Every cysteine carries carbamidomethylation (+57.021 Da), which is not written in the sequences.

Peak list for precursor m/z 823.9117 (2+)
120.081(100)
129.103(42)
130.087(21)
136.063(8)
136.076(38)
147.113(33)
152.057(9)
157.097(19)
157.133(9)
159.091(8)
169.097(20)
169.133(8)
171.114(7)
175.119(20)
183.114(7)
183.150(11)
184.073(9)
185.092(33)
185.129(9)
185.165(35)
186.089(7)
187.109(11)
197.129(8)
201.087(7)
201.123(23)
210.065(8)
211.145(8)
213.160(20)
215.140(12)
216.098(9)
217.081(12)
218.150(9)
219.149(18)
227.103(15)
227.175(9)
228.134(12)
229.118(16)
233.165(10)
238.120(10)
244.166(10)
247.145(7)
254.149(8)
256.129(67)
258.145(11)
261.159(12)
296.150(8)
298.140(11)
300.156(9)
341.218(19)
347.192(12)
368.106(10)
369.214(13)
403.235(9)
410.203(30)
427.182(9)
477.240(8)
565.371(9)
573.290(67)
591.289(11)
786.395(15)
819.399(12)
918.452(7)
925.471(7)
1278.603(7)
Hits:
1. SPAIMTLM(+15.99)GGVPEAEK (70%)
2. SPAIM(+15.99)TLMGGVPEAEK (25%)
Assignments, taking the likeliest candidate:
ion	m/z
y5	573.29
b3	256.13
y1-18	129.10
y1	147.11
b2	185.09
y1-17	130.09
a4	341.22
a2	157.10
y8	786.40
b4	369.21
y3	347.19
a3	228.13
y2-18	258.15
int. PEA	298.14
b3-18	238.12
int. PEAE	427.18
int. GVP	254.15
b9	918.45
y12	1278.60

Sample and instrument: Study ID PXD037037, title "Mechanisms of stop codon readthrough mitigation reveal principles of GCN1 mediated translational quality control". Organisms in this study: Caenorhabditis elegans and Homo sapiens. The proteins underwent trypsin digestion. MS/MS on Q Exactive HF, fragmentation by HCD.